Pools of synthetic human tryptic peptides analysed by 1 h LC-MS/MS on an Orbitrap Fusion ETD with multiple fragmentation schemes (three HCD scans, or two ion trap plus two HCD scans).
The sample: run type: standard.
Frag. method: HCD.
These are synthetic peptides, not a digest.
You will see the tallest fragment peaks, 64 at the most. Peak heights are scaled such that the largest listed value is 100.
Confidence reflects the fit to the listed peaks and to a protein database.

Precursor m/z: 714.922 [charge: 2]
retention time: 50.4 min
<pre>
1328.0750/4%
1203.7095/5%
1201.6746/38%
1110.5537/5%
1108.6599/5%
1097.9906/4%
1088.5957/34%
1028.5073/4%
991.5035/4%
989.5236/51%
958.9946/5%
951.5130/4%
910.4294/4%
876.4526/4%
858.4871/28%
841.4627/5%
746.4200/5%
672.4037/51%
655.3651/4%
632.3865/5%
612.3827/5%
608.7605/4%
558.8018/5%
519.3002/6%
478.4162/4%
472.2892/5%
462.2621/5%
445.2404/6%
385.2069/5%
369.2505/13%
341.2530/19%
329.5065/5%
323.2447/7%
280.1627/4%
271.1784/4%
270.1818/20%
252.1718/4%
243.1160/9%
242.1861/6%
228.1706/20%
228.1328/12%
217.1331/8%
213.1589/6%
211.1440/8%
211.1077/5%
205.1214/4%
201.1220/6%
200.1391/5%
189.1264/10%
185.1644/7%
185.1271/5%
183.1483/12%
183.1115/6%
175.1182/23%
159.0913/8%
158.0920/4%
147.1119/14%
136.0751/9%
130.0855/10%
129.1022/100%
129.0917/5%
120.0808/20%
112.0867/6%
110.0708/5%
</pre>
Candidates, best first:
1. VKLVMWPLSSLR - very high
Bonds covered: 7 of 11
Order not fixed by the main ion series: V1-K2, P7-L8, S9-L11
Interpreted peaks: {"imm(R-NH3)": 112.0867, "y1-NH3": 158.0920, "imm(W)": 159.0913, "y1": 175.1182, "LS-H2O internal": 183.1115, "LV-CO internal": 185.1644, "LS internal": 201.1220, "b2-NH3": 211.1440, "LV internal": 213.1589, "b2": 228.1706, "KL internal": 242.1861, "y2-NH3": 271.1784, "b3-H2O": 323.2447, "b3": 341.2530, "PLSS internal": 385.2069, "y4-NH3": 445.2404, "y4": 462.2621, "b9-NH3++": 519.3002, "y6-NH3": 655.3651, "y6": 672.4037, "y7-NH3": 841.4627, "y7": 858.4871, "y8": 989.5236, "y9": 1088.5957, "y10": 1201.6746}